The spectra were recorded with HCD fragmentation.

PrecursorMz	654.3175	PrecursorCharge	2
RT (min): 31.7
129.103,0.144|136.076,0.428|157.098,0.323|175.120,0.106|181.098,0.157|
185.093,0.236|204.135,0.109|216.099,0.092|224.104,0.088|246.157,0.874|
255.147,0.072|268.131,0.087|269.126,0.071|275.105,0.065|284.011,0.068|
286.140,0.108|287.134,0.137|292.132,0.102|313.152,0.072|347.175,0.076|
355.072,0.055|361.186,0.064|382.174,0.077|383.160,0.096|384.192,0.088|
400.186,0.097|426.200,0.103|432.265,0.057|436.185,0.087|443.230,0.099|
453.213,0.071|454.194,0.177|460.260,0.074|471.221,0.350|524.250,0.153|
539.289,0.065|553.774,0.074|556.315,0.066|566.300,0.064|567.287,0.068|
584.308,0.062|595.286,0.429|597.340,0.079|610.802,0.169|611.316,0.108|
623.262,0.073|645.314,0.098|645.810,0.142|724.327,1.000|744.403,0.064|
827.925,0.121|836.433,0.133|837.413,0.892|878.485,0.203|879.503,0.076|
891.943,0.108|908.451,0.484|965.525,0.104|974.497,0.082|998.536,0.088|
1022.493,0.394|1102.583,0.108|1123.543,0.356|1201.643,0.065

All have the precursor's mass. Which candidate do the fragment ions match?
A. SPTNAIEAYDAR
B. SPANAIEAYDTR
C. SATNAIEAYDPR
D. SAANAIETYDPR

A fits best. Matched b and y ions: 16 for A, 4 for B, 2 for C and 2 for D.

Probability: 99%
Assigned peaks:
  724.327 y6
  837.413 y7
  246.157 y2
  908.451 y8
  595.286 y5
  136.076 immonium Y
  1022.493 y9
  1123.543 y10
  471.221 b5
  157.098 a2
  185.093 b2
  454.194 b5-NH3
  610.802 y11++
  524.250 y4
  645.810 precursor-NH3++
  287.134 int(TNA)
  286.140 b3
  175.120 y1
  443.230 a5
  645.314 precursor-H2O++
  400.186 b4
  383.160 b4-NH3
  216.099 int(TN)
  384.192 int(PTNA)
  268.131 b3-H2O
  382.174 b4-H2O
  313.152 int(PTN)
  269.126 int(TNA-H2O)
  453.213 b5-H2O
  556.315 a6
  566.300 b6-H2O
  361.186 y3
  584.308 b6